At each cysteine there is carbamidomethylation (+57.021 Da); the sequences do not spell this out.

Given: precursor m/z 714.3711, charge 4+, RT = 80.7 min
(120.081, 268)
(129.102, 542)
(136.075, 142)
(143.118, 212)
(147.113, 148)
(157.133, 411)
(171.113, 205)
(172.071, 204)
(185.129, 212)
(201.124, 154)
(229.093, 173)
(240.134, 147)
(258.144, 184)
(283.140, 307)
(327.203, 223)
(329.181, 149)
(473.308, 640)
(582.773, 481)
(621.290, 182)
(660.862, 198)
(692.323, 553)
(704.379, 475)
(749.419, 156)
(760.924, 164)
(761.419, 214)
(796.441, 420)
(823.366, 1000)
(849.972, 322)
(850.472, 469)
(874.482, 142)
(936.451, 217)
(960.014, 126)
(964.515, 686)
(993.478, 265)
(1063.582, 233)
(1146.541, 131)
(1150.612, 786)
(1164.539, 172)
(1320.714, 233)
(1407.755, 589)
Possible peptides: {"KFETDAMLGNGVAISGISVNTFEPTKK": "99%"}
Species: Solanum lycopersicum; Neutral mass: 2853.455 Da
Peak assignments:
120.081: imm F
129.102: y1-H2O
143.118: internal LG-CO
147.113: y1
157.133: internal AI-CO
171.113: internal LG
172.071: internal GN
185.129: internal AI
201.124: internal IS
229.093: internal GNG
240.134: internal ISG-H2O
258.144: internal ISG
327.203: internal PTK
329.181: internal AISG
473.308: y4
582.773: b11(2+)
621.290: b5
660.862: y12(2+)
692.323: b6
704.379: y13(2+)
749.419: y6
760.924: y14(2+)
761.419: y14(2+) iso1
796.441: y15(2+)
823.366: b7
850.472: y7
874.482: y17(2+)
936.451: b8
960.014: y19(2+)
964.515: y8
993.478: b9
1063.582: y9
1146.541: b11-H2O
1150.612: y10
1164.539: b11
1320.714: y12
1407.755: y13

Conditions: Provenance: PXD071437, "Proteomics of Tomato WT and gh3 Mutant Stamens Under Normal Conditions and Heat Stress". Source organism: Solanum lycopersicum. The sample: strain: Micro-Tom; material: stamens from 10 mm floral buds. Digestion enzyme: trypsin. Data were collected on Q Exactive.